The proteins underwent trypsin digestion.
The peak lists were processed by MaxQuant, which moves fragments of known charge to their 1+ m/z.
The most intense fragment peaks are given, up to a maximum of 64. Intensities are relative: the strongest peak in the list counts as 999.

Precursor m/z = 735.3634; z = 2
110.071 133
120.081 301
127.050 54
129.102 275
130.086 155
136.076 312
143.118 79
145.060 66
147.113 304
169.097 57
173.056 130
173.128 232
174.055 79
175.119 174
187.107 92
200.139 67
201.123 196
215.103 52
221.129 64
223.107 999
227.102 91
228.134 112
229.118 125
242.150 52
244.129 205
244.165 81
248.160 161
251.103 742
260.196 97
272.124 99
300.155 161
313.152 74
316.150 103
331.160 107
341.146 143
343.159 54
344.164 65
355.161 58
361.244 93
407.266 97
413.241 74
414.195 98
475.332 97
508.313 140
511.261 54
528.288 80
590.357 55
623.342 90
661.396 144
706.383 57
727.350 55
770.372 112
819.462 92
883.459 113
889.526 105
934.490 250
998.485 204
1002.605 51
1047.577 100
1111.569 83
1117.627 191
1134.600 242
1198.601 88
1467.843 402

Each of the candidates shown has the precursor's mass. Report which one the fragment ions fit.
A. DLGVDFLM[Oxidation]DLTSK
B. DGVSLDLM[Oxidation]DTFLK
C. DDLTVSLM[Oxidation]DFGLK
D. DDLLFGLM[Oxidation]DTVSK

Best fit: B

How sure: high, 99%
Matched peaks:
y1 147.113
y2 260.196
y3 407.266
y4 508.313
y5 623.342
y6 770.372
y7 883.459
y8 998.485
y9 1111.569
y10 1198.601
b2 173.056
b3 272.124
y1-H2O 129.102
y1-NH3 130.086
y7-CH4SO 819.462
y8-CH4SO 934.490
y9-CH4SO 1047.577
y10-CH4SO 1134.600
b4-H2O 341.146
a2 145.060
a3 244.129
internal SLD 316.150
immonium F 120.081